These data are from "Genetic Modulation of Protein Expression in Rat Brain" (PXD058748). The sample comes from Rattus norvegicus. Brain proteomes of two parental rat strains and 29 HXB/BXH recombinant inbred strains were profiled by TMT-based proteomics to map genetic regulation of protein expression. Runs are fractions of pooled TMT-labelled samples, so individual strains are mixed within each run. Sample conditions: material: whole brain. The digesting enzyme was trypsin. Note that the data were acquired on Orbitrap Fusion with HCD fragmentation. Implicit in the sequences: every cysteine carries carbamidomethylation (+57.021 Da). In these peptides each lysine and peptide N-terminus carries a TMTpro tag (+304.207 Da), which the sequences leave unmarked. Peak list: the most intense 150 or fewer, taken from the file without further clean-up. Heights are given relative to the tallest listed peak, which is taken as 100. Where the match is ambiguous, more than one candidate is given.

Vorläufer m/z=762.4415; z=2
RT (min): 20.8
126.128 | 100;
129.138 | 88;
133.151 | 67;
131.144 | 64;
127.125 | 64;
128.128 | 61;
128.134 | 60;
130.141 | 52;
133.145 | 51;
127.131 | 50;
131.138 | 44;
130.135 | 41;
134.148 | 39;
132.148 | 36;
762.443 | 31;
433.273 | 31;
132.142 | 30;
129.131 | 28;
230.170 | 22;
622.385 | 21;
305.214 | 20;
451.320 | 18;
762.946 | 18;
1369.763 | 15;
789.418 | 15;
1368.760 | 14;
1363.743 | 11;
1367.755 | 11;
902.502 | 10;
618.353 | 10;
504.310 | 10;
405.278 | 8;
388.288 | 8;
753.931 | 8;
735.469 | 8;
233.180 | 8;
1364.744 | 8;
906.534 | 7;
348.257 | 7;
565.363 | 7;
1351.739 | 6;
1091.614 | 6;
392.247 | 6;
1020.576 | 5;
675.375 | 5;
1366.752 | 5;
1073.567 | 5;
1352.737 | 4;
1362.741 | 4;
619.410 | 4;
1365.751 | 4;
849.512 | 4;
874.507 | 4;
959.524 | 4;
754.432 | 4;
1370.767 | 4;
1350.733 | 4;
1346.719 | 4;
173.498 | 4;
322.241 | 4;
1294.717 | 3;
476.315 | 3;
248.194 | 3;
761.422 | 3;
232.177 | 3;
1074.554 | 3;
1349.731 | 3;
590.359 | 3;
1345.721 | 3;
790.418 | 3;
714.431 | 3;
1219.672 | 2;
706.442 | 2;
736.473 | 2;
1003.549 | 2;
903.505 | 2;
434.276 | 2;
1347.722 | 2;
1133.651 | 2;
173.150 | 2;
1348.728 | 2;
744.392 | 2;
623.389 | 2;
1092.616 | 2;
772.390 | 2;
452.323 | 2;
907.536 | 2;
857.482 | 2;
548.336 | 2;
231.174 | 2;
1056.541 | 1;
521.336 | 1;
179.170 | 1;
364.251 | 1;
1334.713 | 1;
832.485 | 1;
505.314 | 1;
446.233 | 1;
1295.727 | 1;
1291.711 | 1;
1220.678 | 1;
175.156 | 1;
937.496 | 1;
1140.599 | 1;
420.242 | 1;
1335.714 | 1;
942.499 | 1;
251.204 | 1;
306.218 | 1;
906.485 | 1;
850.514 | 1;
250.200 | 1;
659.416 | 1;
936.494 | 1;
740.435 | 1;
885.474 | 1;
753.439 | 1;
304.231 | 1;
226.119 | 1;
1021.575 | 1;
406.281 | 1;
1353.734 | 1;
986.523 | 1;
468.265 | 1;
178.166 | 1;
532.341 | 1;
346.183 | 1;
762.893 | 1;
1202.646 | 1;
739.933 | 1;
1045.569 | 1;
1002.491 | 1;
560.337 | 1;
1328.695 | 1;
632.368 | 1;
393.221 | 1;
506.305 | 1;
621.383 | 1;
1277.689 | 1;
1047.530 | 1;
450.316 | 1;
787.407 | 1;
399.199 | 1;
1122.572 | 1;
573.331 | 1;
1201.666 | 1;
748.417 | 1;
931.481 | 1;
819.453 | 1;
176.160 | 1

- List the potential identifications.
  QANGNLGNK
Reliability: 0.99

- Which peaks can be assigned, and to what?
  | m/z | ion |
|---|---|
| 126.13 | tag reporter |
| 129.14 | tag reporter |
| 133.15 | tag reporter |
| 131.14 | tag reporter |
| 127.13 | tag reporter |
| 128.13 | tag reporter |
| 128.13 | tag reporter |
| 130.14 | tag reporter |
| 133.15 | tag reporter |
| 127.13 | tag reporter |
| 131.14 | tag reporter |
| 130.14 | tag reporter |
| 134.15 | tag reporter |
| 132.15 | tag reporter |
| 762.44 | precursor++ |
| 433.27 | b1+ |
| 132.14 | tag reporter |
| 129.13 | tag reporter |
| 622.39 | y3+ |
| 305.21 | tag ion |
| 451.32 | y1+ |
| 762.95 | precursor++ isotope |
| 789.42 | b5+ |
| 902.50 | b6+ |
| 618.35 | b3+ |
| 504.31 | b2+ |
| 405.28 | a1+ |
| 753.93 | precursor-NH3++ |
| 735.47 | y4+ |
| 906.53 | y6+ |
| 565.36 | y2+ |
| 1091.61 | y8+ |
| 1020.58 | y7+ |
| 675.38 | b4+ |
| 1073.57 | b8+ |
| 849.51 | y5+ |
| 874.51 | a6+ |
| 959.52 | b7+ |
| 754.43 | precursor-NH3++ isotope |
| 476.32 | a2+ |
| 761.42 | a5+ |
| 590.36 | a3+ |
| 790.42 | b5+ isotope |
| 736.47 | y4+ isotope |
| 1003.55 | y7-NH3+ |
| 903.51 | b6+ isotope |
| 434.28 | b1+ isotope |
| 623.39 | y3+ isotope |
| 1092.62 | y8+ isotope |
| 772.39 | b5-NH3+ |
| 452.32 | y1+ isotope |
| 907.54 | y6+ isotope |
| 548.34 | y2-NH3+ |
| 1056.54 | b8-NH3+ |
| 832.49 | y5-NH3+ |
| 505.31 | b2+ isotope |
| 942.50 | b7-NH3+ |
| 306.22 | tag ion isotope |
| 850.51 | y5+ isotope |
| 885.47 | b6-NH3+ |
| 753.44 | precursor-H2O++ |
| 1021.58 | y7+ isotope |
| 406.28 | a1+ isotope |
| 1045.57 | a8+ |
| 399.20 | internal NGNL |

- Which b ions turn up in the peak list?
  b1, b2, b3, b4, b5, b6, b7 and b8.

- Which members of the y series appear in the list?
  y1, y2, y3, y4, y5, y6, y7 and y8.

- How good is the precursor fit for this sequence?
  The calculated m/z equals 762.4429; accordingly, the error equals -1.9 ppm.